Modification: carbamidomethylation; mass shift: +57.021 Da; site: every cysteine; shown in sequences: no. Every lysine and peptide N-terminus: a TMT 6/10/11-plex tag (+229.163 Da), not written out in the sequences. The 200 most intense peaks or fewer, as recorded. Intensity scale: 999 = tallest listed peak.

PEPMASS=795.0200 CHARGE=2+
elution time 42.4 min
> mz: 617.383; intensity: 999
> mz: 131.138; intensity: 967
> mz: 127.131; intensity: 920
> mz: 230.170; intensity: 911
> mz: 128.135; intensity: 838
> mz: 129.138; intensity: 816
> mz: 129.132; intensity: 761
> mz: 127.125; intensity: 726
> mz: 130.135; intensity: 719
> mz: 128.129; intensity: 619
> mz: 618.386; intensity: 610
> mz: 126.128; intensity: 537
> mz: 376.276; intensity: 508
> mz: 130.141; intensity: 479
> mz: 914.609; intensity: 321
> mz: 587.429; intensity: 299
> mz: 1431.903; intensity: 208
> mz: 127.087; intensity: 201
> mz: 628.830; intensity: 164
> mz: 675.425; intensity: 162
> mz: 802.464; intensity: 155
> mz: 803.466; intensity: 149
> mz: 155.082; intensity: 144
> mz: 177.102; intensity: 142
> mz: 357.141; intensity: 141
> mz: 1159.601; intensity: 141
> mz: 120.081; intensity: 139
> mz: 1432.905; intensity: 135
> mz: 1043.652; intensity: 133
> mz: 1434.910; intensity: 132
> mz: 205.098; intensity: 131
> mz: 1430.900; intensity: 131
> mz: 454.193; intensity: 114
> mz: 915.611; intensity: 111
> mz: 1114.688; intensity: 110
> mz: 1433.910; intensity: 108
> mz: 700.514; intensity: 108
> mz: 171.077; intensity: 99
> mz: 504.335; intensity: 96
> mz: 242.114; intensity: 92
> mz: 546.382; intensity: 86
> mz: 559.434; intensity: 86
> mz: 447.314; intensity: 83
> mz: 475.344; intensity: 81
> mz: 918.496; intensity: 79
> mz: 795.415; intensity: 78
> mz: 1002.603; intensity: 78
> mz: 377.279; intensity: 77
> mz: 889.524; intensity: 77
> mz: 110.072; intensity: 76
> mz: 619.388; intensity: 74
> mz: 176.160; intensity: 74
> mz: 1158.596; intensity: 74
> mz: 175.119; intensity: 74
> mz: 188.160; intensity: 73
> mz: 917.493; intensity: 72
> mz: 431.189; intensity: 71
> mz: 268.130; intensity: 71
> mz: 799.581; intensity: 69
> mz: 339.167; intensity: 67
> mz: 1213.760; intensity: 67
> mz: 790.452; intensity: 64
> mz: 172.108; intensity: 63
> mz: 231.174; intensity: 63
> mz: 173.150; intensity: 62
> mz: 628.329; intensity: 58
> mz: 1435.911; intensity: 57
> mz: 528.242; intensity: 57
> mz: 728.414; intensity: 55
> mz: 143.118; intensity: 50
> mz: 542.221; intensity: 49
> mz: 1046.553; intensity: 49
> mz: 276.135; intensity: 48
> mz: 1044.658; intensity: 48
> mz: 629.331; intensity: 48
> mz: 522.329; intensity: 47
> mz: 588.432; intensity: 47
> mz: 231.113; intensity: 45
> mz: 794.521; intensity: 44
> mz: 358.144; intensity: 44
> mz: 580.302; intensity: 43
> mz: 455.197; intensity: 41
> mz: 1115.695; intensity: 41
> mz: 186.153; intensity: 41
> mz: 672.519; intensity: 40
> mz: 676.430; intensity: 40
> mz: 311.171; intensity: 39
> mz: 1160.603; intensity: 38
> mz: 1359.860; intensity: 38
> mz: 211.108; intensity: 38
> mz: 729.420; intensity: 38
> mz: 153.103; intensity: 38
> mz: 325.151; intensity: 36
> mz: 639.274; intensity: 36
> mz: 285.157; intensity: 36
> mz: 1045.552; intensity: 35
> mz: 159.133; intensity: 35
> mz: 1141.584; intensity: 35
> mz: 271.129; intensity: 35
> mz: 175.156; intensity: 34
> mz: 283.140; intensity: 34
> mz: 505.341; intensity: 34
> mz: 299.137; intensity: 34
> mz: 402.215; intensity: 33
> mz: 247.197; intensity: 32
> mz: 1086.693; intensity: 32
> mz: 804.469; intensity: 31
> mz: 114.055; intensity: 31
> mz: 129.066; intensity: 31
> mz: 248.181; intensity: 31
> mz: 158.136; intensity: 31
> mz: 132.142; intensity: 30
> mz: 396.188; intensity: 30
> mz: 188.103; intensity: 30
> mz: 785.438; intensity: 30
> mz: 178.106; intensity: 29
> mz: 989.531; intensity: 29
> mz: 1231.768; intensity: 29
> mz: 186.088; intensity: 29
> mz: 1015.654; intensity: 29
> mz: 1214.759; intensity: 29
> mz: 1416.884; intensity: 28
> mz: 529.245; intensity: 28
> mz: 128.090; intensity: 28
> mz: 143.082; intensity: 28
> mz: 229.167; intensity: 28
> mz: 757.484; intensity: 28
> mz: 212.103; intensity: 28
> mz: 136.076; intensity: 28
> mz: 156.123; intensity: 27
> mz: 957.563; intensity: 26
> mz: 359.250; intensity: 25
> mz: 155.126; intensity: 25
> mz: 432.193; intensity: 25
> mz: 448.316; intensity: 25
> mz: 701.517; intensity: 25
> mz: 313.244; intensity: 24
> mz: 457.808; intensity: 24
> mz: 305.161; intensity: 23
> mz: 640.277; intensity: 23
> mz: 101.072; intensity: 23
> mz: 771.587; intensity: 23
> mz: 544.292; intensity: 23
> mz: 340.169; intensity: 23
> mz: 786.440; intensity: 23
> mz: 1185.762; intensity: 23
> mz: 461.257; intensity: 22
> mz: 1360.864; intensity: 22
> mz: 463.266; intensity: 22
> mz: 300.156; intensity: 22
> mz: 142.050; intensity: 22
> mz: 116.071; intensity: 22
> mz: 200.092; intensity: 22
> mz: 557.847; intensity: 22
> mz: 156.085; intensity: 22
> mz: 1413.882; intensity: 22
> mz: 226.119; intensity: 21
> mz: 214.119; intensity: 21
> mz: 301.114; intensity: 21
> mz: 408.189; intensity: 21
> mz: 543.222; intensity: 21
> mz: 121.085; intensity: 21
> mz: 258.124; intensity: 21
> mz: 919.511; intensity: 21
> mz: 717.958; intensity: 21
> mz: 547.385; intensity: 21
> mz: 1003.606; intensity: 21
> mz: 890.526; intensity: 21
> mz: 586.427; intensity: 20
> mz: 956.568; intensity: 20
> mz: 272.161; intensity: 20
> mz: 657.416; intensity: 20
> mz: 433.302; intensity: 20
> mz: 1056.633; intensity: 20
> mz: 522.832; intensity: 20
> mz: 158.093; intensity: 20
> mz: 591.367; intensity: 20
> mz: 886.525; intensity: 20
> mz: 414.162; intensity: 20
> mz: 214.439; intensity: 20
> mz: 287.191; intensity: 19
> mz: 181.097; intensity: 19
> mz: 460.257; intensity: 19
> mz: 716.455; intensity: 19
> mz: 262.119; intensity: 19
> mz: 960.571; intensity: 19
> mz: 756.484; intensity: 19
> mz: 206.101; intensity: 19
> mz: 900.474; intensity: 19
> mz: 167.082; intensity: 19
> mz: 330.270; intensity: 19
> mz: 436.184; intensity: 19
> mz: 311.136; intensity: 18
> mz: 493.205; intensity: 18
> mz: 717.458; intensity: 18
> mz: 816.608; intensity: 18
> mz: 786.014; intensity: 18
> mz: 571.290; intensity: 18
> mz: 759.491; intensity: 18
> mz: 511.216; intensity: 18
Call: KIVDEAVK
Reliability: 99%
Molecular formula: C64[13C]12H132N13[15N]3O19; Monoisotopic mass: 1588.0168 Da; Mass error: +5.4 ppm; Organism: Mus musculus; Order not shown by the fragments: none
Fragment annotation: 126.128 -> reporter; 127.125 -> reporter; 127.131 -> reporter; 128.129 -> reporter; 128.135 -> reporter; 129.132 -> reporter; 129.138 -> reporter; 130.135 -> reporter; 130.141 -> reporter; 131.138 -> reporter; 132.142 -> reporter isotope; 230.170 -> intact tag; 231.174 -> intact tag isotope; 300.156 -> int EAV; 359.250 -> y1-NH3; 376.276 -> y1; 377.279 -> y1 isotope; 457.808 -> b4 2+; 475.344 -> y2; 522.329 -> b5 2+; 522.832 -> b5 2+ isotope; 546.382 -> y3; 547.385 -> y3 isotope; 557.847 -> b6 2+; 559.434 -> a1; 587.429 -> b1; 588.432 -> b1 isotope; 657.416 -> y4-H2O; 672.519 -> a2; 675.425 -> y4; 676.430 -> y4 isotope; 700.514 -> b2; 701.517 -> b2 isotope; 771.587 -> a3; 786.014 -> parent-H2O 2+; 790.452 -> y5; 799.581 -> b3; 889.524 -> y6; 890.526 -> y6 isotope; 914.609 -> b4; 915.611 -> b4 isotope; 1002.603 -> y7; 1003.606 -> y7 isotope; 1015.654 -> a5; 1043.652 -> b5; 1044.658 -> b5 isotope; 1086.693 -> a6; 1114.688 -> b6; 1115.695 -> b6 isotope; 1185.762 -> a7; 1213.760 -> b7; 1214.759 -> b7 isotope

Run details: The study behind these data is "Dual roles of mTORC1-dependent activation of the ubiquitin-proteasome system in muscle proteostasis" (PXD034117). The sample analysed here came from Mus musculus. Conditions of this sample: material: skeletal muscle. The protein sample was treated with trypsin for digestion. For these measurements the instrument was Q Exactive HF.